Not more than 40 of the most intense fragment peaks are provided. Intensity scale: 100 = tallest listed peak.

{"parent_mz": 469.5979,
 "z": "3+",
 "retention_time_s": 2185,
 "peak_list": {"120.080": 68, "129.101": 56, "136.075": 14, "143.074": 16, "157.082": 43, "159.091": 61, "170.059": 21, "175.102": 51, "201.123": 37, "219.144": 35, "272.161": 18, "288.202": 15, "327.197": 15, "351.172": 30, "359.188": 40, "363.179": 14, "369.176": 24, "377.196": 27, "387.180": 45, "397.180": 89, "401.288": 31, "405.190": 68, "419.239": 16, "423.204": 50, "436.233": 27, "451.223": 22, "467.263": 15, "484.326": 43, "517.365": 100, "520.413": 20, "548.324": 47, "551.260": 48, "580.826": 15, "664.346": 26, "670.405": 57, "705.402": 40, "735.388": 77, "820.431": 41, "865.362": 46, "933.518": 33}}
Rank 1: VFAGVLDGTKPFR
Probability correct: 90%
Modified residues: none; Elemental formula: C66H103N17O17; Error: +0.1 ppm; Intensity explained: 15%; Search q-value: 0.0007; Measured neutral mass: 1405.772 Da
Peaks accounted for: immonium F 120.080, y7+ 820.431, y6+ 705.402, y8+ 933.518, y3+ 419.239, y8++ 467.263, y11++ 580.826

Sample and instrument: Protein cleavage by trypsin.